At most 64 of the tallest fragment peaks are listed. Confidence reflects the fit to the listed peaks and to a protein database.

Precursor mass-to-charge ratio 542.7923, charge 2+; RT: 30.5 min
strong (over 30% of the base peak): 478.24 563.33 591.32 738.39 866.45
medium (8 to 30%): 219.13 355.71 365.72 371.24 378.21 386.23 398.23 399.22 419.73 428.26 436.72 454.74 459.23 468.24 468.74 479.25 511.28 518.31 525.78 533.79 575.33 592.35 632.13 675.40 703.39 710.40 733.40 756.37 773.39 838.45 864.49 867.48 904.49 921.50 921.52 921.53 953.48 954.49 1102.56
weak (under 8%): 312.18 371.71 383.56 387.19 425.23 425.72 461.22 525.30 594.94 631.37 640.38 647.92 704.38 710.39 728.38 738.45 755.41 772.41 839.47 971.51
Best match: YGTRLFQSL
Certainty: 99%
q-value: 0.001
Source protein: Alpha-mannosidase 2 (Man2a1, P27046)
Organism: Mus musculus
Neutral mass: 1083.570 Da
Annotation: [(219.13, "y2 +SL"), (864.49, "y7"), (921.52, "y8 +G"), (478.24, "b4"), (591.32, "b5 +L"), (738.39, "b6 +F"), (866.45, "b7 +Q"), (953.48, "b8 +S"), (904.49, "y8-NH3"), (461.22, "b4-NH3"), (468.24, "b8-H2O++"), (468.74, "b8-NH3++"), (563.33, "a5"), (710.40, "a6"), (838.45, "a7"), (533.79, "p-H2O++"), (371.24, "TRL internal"), (518.31, "TRLF internal"), (954.49, "b8 M+1")]

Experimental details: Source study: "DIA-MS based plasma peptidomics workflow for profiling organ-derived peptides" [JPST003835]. Taxonomy: Mus musculus. Sample details: material: plasma; extract: endogenous peptide extract. The peptides were not produced by a protease digestion step. Spectrometer: timsTOF HT.